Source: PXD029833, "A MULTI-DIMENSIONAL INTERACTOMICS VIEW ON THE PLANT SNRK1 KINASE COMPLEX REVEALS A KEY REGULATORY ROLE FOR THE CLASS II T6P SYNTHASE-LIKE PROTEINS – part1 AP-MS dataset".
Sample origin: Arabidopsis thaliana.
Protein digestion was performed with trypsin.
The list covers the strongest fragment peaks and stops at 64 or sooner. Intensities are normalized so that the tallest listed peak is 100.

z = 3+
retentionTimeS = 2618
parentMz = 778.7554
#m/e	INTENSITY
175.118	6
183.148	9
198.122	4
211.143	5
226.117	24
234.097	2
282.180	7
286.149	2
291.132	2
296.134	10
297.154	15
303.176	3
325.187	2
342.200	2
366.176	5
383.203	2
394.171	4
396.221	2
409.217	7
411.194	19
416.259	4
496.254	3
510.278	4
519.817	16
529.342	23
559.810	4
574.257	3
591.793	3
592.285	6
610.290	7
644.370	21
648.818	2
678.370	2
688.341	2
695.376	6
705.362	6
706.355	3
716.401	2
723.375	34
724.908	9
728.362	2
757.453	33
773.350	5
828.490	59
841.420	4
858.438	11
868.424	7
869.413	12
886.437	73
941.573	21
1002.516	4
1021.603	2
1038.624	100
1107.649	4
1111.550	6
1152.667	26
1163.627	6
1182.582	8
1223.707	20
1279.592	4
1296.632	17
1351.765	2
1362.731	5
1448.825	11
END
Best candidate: GTHLSNLYPQANPLAIDLLQR 99%
Mods: none | Molecular formula: C104H168N30O31 | Calculated mass: 2333.2492 Da | Mass error: -2.1 ppm | Share of listed intensity explained: 92% | Bond coverage: 18 of 20 | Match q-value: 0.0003 | Observed mass: 2333.244 Da | Order taken from the database: G1-H3
Interpreted peaks: y1 = 175.118; internal-PL-28 = 183.148; internal-PQ-28 = 198.122; internal-PL = 211.143; internal-PQ = 226.117; internal-PLA = 282.180; y2-17 = 286.149; b3 = 296.134; internal-PQA = 297.154; y2 = 303.176; internal-NPL = 325.187; internal-IDL = 342.200; internal-ANPL = 396.221; b4 = 409.217; internal-PQAN = 411.194; y3 = 416.259; b5 = 496.254; y9^2 = 519.817; y4 = 529.342; b11^2 = 591.793; b6-18 = 592.285; b6 = 610.290; y5 = 644.370; b12^2 = 648.818; b13-18^2 = 688.341; a7 = 695.376; b7-18 = 705.362; b7-17 = 706.355; y13-17^2 = 716.401; b7 = 723.375; y13^2 = 724.908; y6 = 757.453; y7 = 828.490; a8 = 858.438; b8-18 = 868.424; b8-17 = 869.413; b8 = 886.437; y8 = 941.573; y9-17 = 1021.603; y9 = 1038.624; b10 = 1111.550; y10 = 1152.667; b11 = 1182.582; y11 = 1223.707; b12-17 = 1279.592; b12 = 1296.632; y12 = 1351.765; y13 = 1448.825